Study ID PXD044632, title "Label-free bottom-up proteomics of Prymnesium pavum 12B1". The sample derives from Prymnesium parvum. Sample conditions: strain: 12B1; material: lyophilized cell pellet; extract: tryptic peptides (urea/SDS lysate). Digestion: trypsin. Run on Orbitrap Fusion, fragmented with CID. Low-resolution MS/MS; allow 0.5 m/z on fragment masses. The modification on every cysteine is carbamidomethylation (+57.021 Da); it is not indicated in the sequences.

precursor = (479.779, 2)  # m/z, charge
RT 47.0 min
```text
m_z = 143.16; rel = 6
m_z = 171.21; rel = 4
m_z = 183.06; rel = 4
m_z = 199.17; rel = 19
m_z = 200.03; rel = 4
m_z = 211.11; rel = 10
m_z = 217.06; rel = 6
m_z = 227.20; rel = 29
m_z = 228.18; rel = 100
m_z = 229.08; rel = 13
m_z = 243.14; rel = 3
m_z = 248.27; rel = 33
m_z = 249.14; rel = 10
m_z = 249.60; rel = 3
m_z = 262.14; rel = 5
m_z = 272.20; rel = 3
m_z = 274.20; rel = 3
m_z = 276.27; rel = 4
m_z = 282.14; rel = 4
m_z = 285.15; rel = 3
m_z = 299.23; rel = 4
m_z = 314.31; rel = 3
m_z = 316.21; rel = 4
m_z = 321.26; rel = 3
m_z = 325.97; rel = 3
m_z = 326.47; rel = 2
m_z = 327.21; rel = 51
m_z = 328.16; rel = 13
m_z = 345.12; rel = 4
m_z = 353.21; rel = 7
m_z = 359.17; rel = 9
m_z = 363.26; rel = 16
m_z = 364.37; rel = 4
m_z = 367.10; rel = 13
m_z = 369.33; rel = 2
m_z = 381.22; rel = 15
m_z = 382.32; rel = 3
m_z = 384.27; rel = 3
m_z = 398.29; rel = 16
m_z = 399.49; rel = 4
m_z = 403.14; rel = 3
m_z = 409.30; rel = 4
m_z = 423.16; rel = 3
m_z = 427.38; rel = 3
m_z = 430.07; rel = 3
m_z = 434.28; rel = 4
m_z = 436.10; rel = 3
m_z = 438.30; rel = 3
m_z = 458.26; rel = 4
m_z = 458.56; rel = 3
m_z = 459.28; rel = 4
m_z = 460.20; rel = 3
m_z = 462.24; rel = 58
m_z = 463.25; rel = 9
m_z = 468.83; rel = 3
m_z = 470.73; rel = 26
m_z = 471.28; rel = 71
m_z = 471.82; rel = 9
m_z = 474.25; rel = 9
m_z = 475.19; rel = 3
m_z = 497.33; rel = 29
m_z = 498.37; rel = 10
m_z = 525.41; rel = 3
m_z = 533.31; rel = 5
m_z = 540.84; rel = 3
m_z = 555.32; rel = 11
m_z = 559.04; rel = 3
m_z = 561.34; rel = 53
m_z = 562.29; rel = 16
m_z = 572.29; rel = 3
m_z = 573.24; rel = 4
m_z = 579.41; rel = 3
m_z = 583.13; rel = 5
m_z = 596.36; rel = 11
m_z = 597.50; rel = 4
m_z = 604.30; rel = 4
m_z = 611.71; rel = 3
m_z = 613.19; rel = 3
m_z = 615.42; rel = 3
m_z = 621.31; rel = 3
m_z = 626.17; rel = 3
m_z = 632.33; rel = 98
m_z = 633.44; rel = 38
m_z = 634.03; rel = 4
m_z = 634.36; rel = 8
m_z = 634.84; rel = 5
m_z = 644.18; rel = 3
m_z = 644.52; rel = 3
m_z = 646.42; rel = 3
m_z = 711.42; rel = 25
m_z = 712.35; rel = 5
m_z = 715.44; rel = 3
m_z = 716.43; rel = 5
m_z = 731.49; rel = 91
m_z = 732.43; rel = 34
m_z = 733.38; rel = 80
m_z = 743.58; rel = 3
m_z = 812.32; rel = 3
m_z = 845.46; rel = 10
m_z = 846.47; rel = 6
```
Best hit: INVAVVDTK
Certainty: firm, 99%
Mods: none
Explained intensity: 61%
Bonds covered: 7 of 8
Source protein: Thioredoxin domain-containing protein (AB1Y20_006656, A0AB34J1A0)
Residues: 101-109
Order taken from the database: T8-K9
Peak annotations: 228.18 b2; 632.33 y6; 731.49 y7; 462.24 y4; 561.34 y5; 327.21 b3; 633.44 y6 13C; 732.43 y7 13C; 248.27 y2; 497.33 b5; 470.73 p-H2O 2+; 711.42 b7; 562.29 y5 13C; 398.29 b4; 363.26 y3; 381.22 b4-NH3; 596.36 b6; 845.46 y8; 498.37 b5 13C; 211.11 b2-NH3; 463.25 y4 13C; 846.47 y8 13C; 712.35 b7 13C; 299.23 a3; 364.37 y3 13C; 597.50 b6 13C; 382.32 b4-NH3 13C; 579.41 b6-NH3